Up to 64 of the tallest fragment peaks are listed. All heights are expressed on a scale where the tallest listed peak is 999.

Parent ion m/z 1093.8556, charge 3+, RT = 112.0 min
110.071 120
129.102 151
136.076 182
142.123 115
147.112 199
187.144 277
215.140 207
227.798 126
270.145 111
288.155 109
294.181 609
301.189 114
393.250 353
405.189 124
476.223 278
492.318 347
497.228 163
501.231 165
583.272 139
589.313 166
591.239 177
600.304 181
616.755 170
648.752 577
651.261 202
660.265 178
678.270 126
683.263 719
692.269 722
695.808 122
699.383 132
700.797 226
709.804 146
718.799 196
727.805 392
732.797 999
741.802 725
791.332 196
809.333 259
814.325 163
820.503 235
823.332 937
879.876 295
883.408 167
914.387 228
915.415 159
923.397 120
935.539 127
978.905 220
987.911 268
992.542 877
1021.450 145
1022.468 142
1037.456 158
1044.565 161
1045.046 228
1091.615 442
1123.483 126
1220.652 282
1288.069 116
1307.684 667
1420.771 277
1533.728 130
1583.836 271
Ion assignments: y1 +K (147.112) | y2 +F (294.181) | y3 +V (393.250) | y4 +V (492.318) | y9 (992.542) | y10 +V (1091.615) | y11 +E (1220.652) | y12 +S (1307.684) | y13 +L (1420.771) | y14 +Y (1583.836) | b2 +LT (215.140) | y1-H2O (129.102) | b18-H2O²⁺ (1021.450) | a2 (187.144) | int(PVQEE) (583.272) | imm. H (110.071) | imm. Y (136.076)
Proposed peptide: LTPPVQEEM[+15.9949]GHC[+57.0215]DSVYLSEVGDTQVVVFK, fairly high
Molecular formula: C143H223N35O49S2
Calculated monoisotopic mass: 3278.5475 Da
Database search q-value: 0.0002

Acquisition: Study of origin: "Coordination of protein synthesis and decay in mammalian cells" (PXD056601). The analysed material came from Mus musculus. The digestion used trypsin. Spectra from Orbitrap Exploris 480, fragmentation method HCD.